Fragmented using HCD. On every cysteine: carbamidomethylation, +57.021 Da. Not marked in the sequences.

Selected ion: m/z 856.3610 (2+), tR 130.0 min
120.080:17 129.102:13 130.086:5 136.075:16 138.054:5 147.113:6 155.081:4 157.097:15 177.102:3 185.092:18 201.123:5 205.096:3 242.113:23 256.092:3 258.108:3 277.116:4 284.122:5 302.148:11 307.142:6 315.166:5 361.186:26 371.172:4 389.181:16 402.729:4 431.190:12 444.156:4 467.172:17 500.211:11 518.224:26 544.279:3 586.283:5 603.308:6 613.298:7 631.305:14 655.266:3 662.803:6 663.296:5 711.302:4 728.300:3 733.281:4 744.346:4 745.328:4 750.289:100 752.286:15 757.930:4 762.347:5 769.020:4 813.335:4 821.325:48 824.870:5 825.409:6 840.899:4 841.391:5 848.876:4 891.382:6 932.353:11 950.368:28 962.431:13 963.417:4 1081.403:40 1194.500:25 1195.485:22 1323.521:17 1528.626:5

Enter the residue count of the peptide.
The peptide is 15 residues long.

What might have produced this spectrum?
{"SPGFELMEAPGECCK": "99%"}

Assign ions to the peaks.
imm F	120.080
y1-H2O	129.102
y1-NH3	130.086
y1	147.113
internal-PG	155.081
a2	157.097
internal-GF-CO	177.102
b2	185.092
internal-GF	205.096
b3	242.113
internal-FE	277.116
internal-PGE	284.122
internal-PGF	302.148
y2	307.142
a4	361.186
b4-H2O	371.172
b4	389.181
internal-PGFE	431.190
internal-PGEC	444.156
y3	467.172
b5-H2O	500.211
b5	518.224
internal-PGFEL	544.279
a6	603.308
b6-H2O	613.298
b6	631.305
b7-H2O	744.346
y6	750.289
b7	762.347
y7	821.325
b8	891.382
y8-H2O	932.353
y8	950.368
b9	962.431
y9	1081.403
y10	1194.500
y11	1323.521